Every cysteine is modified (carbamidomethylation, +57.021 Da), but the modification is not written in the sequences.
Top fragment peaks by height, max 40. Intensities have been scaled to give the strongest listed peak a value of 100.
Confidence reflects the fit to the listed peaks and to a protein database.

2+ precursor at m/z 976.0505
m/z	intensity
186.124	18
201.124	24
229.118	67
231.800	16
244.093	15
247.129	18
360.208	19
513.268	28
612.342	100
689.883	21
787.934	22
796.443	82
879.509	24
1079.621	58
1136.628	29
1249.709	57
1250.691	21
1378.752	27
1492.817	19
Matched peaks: 201.124 is a2, 229.118 is b2, 244.093 is int(EN), 247.129 is y2, 360.208 is y3, 612.342 is b5, 689.883 is b13^2, 787.934 is b15-NH3^2, 796.443 is b15^2, 879.509 is b8, 1079.621 is b10, 1136.628 is b11, 1249.709 is b12, 1378.752 is b13, 1492.817 is b14
Possible identities:
  EVLNRPGLTVGLENVLDL [high]
Mass error: +4.0 ppm | Intensity explained: 88% | Bonds covered: 10 of 17 | Organism: Amycolatopsis mediterranei | Order not fixed by the main ion series: E1-V2, L3-R5, P6-L8, T9-V10, D17-L18

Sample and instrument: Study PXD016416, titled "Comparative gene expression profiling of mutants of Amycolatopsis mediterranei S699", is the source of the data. The material is from Amycolatopsis mediterranei S699. Experimental condition: material: cells. The proteins had been digested by trypsin. Instrument = Q Exactive.